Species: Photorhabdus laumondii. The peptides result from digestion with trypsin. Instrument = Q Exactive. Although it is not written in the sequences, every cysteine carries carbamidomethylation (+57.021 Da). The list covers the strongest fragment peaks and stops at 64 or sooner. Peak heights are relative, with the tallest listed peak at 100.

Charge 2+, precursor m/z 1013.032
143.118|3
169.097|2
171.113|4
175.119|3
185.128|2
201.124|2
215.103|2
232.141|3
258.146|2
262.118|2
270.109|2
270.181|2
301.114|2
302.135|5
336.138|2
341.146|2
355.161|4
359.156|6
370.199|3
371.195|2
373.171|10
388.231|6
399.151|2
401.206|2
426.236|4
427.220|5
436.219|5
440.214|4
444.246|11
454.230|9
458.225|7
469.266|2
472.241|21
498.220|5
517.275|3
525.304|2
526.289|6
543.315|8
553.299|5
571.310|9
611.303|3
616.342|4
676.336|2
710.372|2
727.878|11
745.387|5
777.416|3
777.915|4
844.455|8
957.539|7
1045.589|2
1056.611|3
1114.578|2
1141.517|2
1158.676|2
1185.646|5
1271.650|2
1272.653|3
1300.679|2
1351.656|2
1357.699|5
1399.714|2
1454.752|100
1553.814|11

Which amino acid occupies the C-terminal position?
Arginine, i.e. R.

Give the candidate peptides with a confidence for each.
{"GLSDVVPGDEVIVEVEGVGR": "very strong, 99%"}

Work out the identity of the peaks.
143.118 -> a2, 171.113 -> b2, 175.119 -> y1, 201.124 -> int LS, 215.103 -> int DV, 232.141 -> y2, 258.146 -> b3, 270.109 -> int PGD, 302.135 -> int SDV, 355.161 -> b4-H2O, 373.171 -> b4, 388.231 -> y4, 399.151 -> int PGDE, 401.206 -> int SDVV, 444.246 -> a5, 454.230 -> b5-H2O, 472.241 -> b5, 498.220 -> int PGDEV, 517.275 -> y5, 543.315 -> a6, 553.299 -> b6-H2O, 571.310 -> b6, 611.303 -> int PGDEVI, 616.342 -> y6, 727.878 -> y14²⁺, 745.387 -> y7, 777.416 -> y15²⁺, 777.915 -> y15²⁺ M+1, 844.455 -> y8, 957.539 -> y9, 1056.611 -> y10, 1185.646 -> y11, 1300.679 -> y12, 1357.699 -> y13, 1454.752 -> y14, 1553.814 -> y15

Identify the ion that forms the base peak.
Assignment for m/z 1454.752: y14, i.e. the last 14 residues (PGDEVIVEVEGVGR), charge 1+.

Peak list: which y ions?
y1, y2, y4, y5, y6, y7, y8, y9, y10, y11, y12, y13, y14 and y15.